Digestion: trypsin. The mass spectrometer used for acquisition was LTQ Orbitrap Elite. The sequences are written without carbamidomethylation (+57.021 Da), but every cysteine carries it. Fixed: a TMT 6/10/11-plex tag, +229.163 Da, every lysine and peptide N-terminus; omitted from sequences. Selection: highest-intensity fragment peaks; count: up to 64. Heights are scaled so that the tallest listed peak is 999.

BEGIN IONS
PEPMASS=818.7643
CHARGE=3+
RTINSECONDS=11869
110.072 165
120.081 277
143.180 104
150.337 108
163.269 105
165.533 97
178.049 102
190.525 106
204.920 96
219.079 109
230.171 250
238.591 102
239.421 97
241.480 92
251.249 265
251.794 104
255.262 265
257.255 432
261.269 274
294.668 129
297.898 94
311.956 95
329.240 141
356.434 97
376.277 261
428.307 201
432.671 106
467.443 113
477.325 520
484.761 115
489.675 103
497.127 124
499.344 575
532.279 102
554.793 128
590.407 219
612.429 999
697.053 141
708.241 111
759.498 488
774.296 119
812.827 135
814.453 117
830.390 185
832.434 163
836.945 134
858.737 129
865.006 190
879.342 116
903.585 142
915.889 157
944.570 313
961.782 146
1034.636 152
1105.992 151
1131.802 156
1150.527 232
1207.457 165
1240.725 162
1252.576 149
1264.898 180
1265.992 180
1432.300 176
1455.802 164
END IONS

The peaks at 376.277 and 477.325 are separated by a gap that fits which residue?
Observed difference: 101.048. Matching residue: threonine (T). Residue mass: 101.048.

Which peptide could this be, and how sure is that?
VVAIFQGLDMDGDNCITK
Confidence: confident
Also possible: -

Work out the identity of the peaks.
376.277 (y1); 477.325 (y2); 590.407 (y3); 329.240 (b1); 428.307 (b2); 499.344 (b3); 612.429 (b4); 759.498 (b5); 944.570 (b7); 120.081 (immonium F); 230.171 (cleaved tag)

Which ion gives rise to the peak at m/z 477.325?
The signal at m/z 477.325 corresponds to y2, namely the last 2 residues (TK), charge 1+.

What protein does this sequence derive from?
Sulfhydryl light chain (MGAL_10B069198, A0A8B6CHC6), residues 45 to 62.

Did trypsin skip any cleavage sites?
None were missed.